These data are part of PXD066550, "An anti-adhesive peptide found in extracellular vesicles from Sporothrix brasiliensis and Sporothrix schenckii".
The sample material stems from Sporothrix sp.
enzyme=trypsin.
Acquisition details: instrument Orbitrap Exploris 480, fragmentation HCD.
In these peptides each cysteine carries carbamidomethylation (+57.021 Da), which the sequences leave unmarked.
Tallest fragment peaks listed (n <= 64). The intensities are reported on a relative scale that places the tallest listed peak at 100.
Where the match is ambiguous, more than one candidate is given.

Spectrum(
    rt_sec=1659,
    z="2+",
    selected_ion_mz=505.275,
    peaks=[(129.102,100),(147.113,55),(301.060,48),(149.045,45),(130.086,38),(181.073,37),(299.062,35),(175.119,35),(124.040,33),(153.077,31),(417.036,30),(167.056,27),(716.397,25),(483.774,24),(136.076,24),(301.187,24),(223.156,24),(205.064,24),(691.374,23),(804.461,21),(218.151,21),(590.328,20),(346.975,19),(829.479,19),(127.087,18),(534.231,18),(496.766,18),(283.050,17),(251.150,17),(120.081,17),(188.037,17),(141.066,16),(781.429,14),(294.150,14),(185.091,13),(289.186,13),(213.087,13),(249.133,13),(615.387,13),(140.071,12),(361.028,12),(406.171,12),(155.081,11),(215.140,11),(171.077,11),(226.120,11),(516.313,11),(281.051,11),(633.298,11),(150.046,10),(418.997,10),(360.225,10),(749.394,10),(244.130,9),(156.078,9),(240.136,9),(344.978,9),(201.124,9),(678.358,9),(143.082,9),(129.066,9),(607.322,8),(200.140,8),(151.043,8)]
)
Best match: [Carbamyl]-HIEQVAAAK
Estimated confidence: fairly high
Competing matches: none close
Modified residues: carbamylation on the N-terminus
Molecular formula: C43H72N14O14
Share of listed intensity explained: 33%
Bond coverage: 6 of 8
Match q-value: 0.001
Order not shown by the fragments: E3-V5
Marked peaks: y_1 at 147.113 | y_2 at 218.151 | y_3 at 289.186 | y_4 at 360.225 | y_7 at 716.397 | y_8 at 829.479 | b_1 at 181.073 | y_1-H2O at 129.102 | y_1-NH3 at 130.086 | y_2-H2O at 200.140 | y_2-NH3 at 201.124 | b_4-NH3 at 534.231 | b_5-NH3 at 633.298 | a_1 at 153.077 | precursor-NH3²⁺ at 496.766